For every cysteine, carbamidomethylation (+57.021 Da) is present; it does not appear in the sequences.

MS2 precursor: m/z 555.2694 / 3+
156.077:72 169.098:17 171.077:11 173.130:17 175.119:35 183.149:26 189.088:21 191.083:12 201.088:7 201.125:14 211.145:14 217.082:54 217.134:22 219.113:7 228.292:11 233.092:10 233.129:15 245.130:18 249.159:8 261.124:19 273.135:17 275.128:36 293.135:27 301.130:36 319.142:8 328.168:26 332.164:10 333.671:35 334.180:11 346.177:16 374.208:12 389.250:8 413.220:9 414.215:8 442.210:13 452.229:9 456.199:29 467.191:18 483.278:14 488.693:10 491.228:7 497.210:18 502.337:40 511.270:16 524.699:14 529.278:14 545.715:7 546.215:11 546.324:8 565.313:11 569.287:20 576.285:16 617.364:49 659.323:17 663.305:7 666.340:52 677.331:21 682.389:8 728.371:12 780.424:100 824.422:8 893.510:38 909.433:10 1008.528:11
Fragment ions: {"y1 +H": 156.077, "y2 +H": 293.135, "y3 +Y": 456.199, "y4 +I": 569.287, "y5 +P": 666.340, "y5++": 333.671, "b2 +YP": 261.124, "b3 +A": 332.164, "b5 +PF": 576.285, "b6 +T": 677.331, "y2-H2O": 275.128, "b6-H2O": 659.323, "a2": 233.129, "PFT-H2O internal": 328.168, "PFT internal": 346.177, "PIY internal": 374.208, "PAPF internal": 413.220, "IYH internal": 414.215, "PIYH internal": 511.270}
Proposed sequence: YPAPFTYSAPIYHH (prob. 0.99)
Cleavages seen: 9 of 13
From protein: Putative cuticle protein (BmorCPR67, C0H6Q9)
Location: 165-178
Order not shown by the fragments: Y1-P2, P4-F5, Y7-A9
Probably mixed in: TDIYDITIR (2+, m/z 555.30): y1 175.119, b2 217.082, y3 389.250, y4 502.337, y5 617.364, y6 780.424, y7 893.510

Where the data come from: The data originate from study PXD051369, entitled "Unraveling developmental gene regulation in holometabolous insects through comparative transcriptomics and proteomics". Taxon: Bombyx mori. Sample details: material: whole animal; time: pupa, day 3 post-pupation; stage: pupa. The proteins had been digested by trypsin. Spectra were acquired by HCD fragmentation; the instrument was Orbitrap Exploris 480.